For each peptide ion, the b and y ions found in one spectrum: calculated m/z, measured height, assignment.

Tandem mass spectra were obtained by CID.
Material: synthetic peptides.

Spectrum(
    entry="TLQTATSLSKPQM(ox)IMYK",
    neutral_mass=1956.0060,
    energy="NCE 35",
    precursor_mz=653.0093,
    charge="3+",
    mz=[215.139, 221.112, 310.176, 343.198, 351.172, 415.201, 441.217, 444.245, 463.727, 515.282, 516.290, 527.775, 554.301, 571.291, 616.330, 627.833, 628.846, 671.349, 701.336, 702.364, 703.362, 721.873, 757.391, 807.915, 816.446, 824.426, 829.395, 871.944, 903.478, 905.958, 926.447, 928.486, 1031.573, 1054.542, 1128.626, 1141.574, 1256.684, 1403.720],
    rel=[6, 1, 1, 3, 1, 1, 1, 3, 9, 7, 3, 16, 1, 19, 4, 13, 3, 18, 1, 1, 1, 61, 20, 56, 3, 1, 2, 100, 4, 1, 5, 1, 3, 1, 1, 1, 1, 1],
    ion=["b2", "y3++", "y2", "b3", "y5++", "y6++", "y3", "b4", "y7++", "b5", "b10++", "y8++", "y4", "y9++", "b6", "y10++", "b12++", "y11++", "y5", "b13++", "b7", "y12++", "y13++", "y14++", "b8", "b15++", "y6", "y15++", "b9", "b16++", "y7", "y16++", "b10", "y8", "b11", "y9", "b12", "b13"]
)

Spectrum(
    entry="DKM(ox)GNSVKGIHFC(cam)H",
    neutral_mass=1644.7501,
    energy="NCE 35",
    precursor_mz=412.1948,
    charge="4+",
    mz=[122.568, 156.077, 158.557, 196.086, 224.597, 232.092, 238.444, 244.129, 257.452, 281.618, 300.621, 316.107, 325.134, 333.173, 349.515, 357.163, 362.183, 391.165, 395.201, 400.198, 419.205, 438.716, 444.224, 463.176, 467.227, 468.217, 497.567, 499.255, 510.915, 523.769, 542.771, 562.229, 592.298, 599.793, 600.235, 628.304, 649.261, 665.832, 701.821, 713.319, 748.329, 770.340, 876.424, 898.435, 933.446, 997.504, 1046.530],
    rel=[1, 23, 1, 1, 1, 7, 1, 6, 2, 2, 19, 9, 4, 5, 3, 8, 15, 5, 23, 13, 11, 6, 14, 43, 5, 100, 5, 17, 9, 9, 19, 3, 10, 11, 11, 5, 5, 2, 1, 1, 1, 5, 1, 1, 1, 1, 1],
    ion=["b2++", "y1", "y2++", "b3++", "b4++", "y3++", "y5+++", "b2", "y6+++", "b5++", "y4++", "y2", "b6++", "y8+++", "b10+++", "y5++", "y9+++", "b3", "b11+++", "y10+++", "y11+++", "b8++", "b12+++", "y3", "b9++", "y12+++", "b13+++", "y8++", "y13+++", "b10++", "y9++", "b5", "b11++", "y10++", "y4", "y11++", "b6", "b12++", "y12++", "y5", "b7", "y6", "b8", "y7", "b9", "y8", "b10"]
)

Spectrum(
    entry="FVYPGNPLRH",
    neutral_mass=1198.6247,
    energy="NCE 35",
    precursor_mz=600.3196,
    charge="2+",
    mz=[247.144, 312.178, 318.682, 347.193, 395.720, 410.207, 425.262, 477.251, 507.260, 522.315, 526.785, 564.282, 636.358, 678.325, 693.379, 775.377, 790.432, 888.461, 953.495, 1044.562, 1052.564],
    rel=[20, 2, 1, 2, 34, 12, 1, 100, 1, 16, 2, 1, 3, 3, 6, 1, 89, 1, 17, 11, 1],
    ion=["b2", "y2", "y5++", "y6++", "y7++", "b3", "y3", "y8++", "b4", "y4", "y9++", "b5", "y5", "b6", "y6", "b7", "y7", "b8", "y8", "b9", "y9"]
)

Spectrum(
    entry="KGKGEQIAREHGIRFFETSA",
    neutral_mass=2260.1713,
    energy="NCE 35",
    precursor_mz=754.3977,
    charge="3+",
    mz=[278.135, 314.219, 371.216, 371.240, 407.177, 429.211, 484.785, 500.283, 514.264, 549.307, 554.246, 582.793, 617.836, 628.341, 646.347, 647.315, 701.314, 702.889, 725.365, 741.425, 760.884, 780.940, 812.462, 817.426, 854.474, 857.415, 881.455, 928.008, 945.977, 968.564, 970.499, 974.487, 992.529, 1027.521, 1038.535, 1043.053, 1067.045, 1086.569, 1097.606, 1164.580, 1234.665, 1291.687, 1293.622, 1404.771, 1520.760, 1707.940],
    rel=[1, 2, 1, 1, 1, 1, 2, 2, 1, 4, 2, 2, 6, 2, 2, 5, 5, 3, 24, 2, 2, 3, 1, 7, 2, 2, 19, 2, 13, 1, 5, 73, 10, 7, 22, 3, 100, 1, 1, 5, 1, 1, 2, 1, 1, 1],
    ion=["y3", "b3", "b7++", "b4", "y4", "y7++", "b9++", "b5", "y9++", "b10++", "y5", "y10++", "b11++", "b6", "b12++", "y11++", "y6", "b13++", "y12++", "b7", "y13++", "b14++", "b8", "y14++", "b15++", "y7", "y15++", "b16++", "y16++", "b9", "y8", "y17++", "b17++", "y9", "y18++", "b18++", "y19++", "b19++", "b10", "y10", "b11", "b12", "y11", "b13", "y13", "b15"]
)

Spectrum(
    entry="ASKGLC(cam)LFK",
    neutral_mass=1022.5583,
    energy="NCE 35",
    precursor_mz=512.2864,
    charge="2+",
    mz=[147.113, 159.076, 229.142, 284.152, 287.171, 294.181, 309.157, 340.694, 344.193, 365.699, 369.204, 407.265, 433.252, 439.234, 457.277, 476.768, 567.296, 617.308, 680.380, 730.392, 737.401, 865.496, 877.460, 952.528],
    rel=[1, 1, 1, 1, 3, 9, 1, 1, 3, 1, 1, 4, 79, 3, 5, 39, 14, 3, 11, 9, 100, 10, 13, 1],
    ion=["y1", "b2", "b5++", "y4++", "b3", "y2", "b6++", "y5++", "b4", "b7++", "y6++", "y3", "y7++", "b8++", "b5", "y8++", "y4", "b6", "y5", "b7", "y6", "y7", "b8", "y8"]
)

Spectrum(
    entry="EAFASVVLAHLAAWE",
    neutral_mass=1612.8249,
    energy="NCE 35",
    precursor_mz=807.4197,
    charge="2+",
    mz=[334.140, 348.155, 399.201, 405.177, 419.193, 476.214, 505.277, 506.225, 513.274, 569.816, 589.298, 598.327, 605.293, 605.335, 633.846, 640.854, 704.361, 707.380, 726.357, 733.893, 742.898, 797.394, 817.445, 888.483, 910.478, 1009.547, 1025.542, 1108.615, 1138.625, 1195.647, 1209.663, 1266.684, 1280.700, 1413.753, 1466.779],
    rel=[19, 3, 1, 14, 1, 2, 1, 1, 3, 1, 4, 3, 5, 5, 2, 24, 5, 1, 7, 100, 5, 20, 1, 3, 8, 19, 5, 2, 4, 1, 39, 1, 75, 1, 2],
    ion=["y2", "b3", "y7++", "y3", "b4", "y4", "y9++", "b5", "b10++", "b11++", "y5", "y11++", "b6", "b12++", "y12++", "b13++", "b7", "y13++", "y6", "b14++", "y14++", "y7", "b8", "b9", "y8", "y9", "b10", "y10", "b11", "y11", "b12", "y12", "b13", "y13", "b14"]
)

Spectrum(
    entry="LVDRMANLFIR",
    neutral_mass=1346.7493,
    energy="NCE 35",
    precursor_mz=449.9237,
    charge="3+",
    mz=[175.119, 213.160, 218.139, 274.681, 288.203, 308.168, 328.187, 331.703, 343.686, 367.221, 400.708, 435.271, 457.250, 484.288, 510.792, 530.784, 548.355, 568.306, 587.326, 615.328, 617.840, 662.398, 686.365, 733.436, 800.408, 864.476, 913.492, 1060.561],
    rel=[1, 9, 1, 2, 7, 1, 1, 2, 3, 1, 5, 27, 2, 1, 3, 1, 6, 100, 2, 1, 16, 5, 3, 1, 4, 1, 1, 1],
    ion=["y1", "b2", "y3++", "y4++", "y2", "b5++", "b3", "y5++", "b6++", "y6++", "b7++", "y3", "b8++", "b4", "y8++", "b9++", "y4", "y9++", "b10++", "b5", "y10++", "y5", "b6", "y6", "b7", "y7", "b8", "b9"]
)

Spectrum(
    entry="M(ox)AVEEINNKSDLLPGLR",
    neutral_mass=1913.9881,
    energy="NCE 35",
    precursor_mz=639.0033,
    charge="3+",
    mz=[219.080, 221.642, 278.184, 288.203, 318.148, 345.224, 392.240, 442.277, 447.191, 499.803, 523.253, 555.361, 556.825, 566.769, 576.233, 613.846, 624.282, 668.445, 670.388, 680.824, 689.317, 734.910, 737.366, 783.472, 799.431, 803.360, 814.403, 848.965, 870.504, 884.484, 917.403, 998.599, 1045.498, 1112.642, 1132.530, 1226.685, 1247.557, 1339.769, 1360.641, 1473.725],
    rel=[7, 2, 1, 1, 14, 1, 1, 55, 4, 2, 2, 13, 6, 3, 5, 10, 21, 10, 10, 16, 8, 22, 23, 8, 100, 2, 1, 73, 10, 12, 2, 1, 1, 1, 1, 1, 1, 1, 1, 1],
    ion=["b2", "y4++", "y5++", "y2", "b3", "y3", "y7++", "y4", "b4", "y9++", "b9++", "y5", "y10++", "b10++", "b5", "y11++", "b11++", "y6", "y12++", "b12++", "b6", "y13++", "b13++", "y7", "y14++", "b7", "b15++", "y15++", "y8", "y16++", "b8", "y9", "b9", "y10", "b10", "y11", "b11", "y12", "b12", "b13"]
)

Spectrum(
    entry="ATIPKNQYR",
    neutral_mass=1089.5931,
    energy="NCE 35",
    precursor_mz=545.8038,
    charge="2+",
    mz=[173.092, 175.119, 286.176, 313.187, 338.182, 354.693, 377.216, 383.229, 403.219, 458.748, 459.761, 466.241, 510.285, 511.324, 580.284, 625.367, 708.379, 753.425, 805.432, 916.489, 918.516, 1019.563],
    rel=[1, 1, 1, 1, 1, 2, 1, 1, 100, 1, 24, 1, 3, 1, 11, 1, 4, 1, 74, 1, 2, 1],
    ion=["b2", "y1", "b3", "b6++", "y2", "y5++", "b7++", "b4", "y6++", "b8++", "y7++", "y3", "y8++", "b5", "y4", "b6", "y5", "b7", "y6", "b8", "y7", "y8"]
)